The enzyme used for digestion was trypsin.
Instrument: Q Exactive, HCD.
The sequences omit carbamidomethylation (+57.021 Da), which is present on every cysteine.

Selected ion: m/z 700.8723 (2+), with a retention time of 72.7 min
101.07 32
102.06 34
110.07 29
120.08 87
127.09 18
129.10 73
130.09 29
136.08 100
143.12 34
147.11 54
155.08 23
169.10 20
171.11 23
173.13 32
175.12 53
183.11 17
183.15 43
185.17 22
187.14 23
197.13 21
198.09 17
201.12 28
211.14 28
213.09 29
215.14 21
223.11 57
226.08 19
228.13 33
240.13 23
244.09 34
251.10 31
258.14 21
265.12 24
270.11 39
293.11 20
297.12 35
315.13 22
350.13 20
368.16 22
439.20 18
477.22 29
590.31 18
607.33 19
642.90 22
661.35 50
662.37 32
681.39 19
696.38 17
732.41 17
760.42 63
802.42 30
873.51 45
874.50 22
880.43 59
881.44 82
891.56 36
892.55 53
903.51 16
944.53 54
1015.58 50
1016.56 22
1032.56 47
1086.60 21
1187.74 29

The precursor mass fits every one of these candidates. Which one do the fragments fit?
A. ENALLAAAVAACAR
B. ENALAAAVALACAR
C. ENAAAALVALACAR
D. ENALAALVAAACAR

C, peptide ENAAAALVALACAR.

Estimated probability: 99%
Peak assignments: [(175.12, "y1"), (477.22, "y4"), (590.31, "y5"), (661.35, "y6"), (760.42, "y7"), (873.51, "y8"), (944.53, "y9"), (1015.58, "y10"), (1086.60, "y11"), (244.09, "b2"), (315.13, "b3"), (226.08, "b2-H2O"), (297.12, "b3-H2O"), (368.16, "b4-H2O"), (439.20, "b5-H2O"), (102.06, "a1")]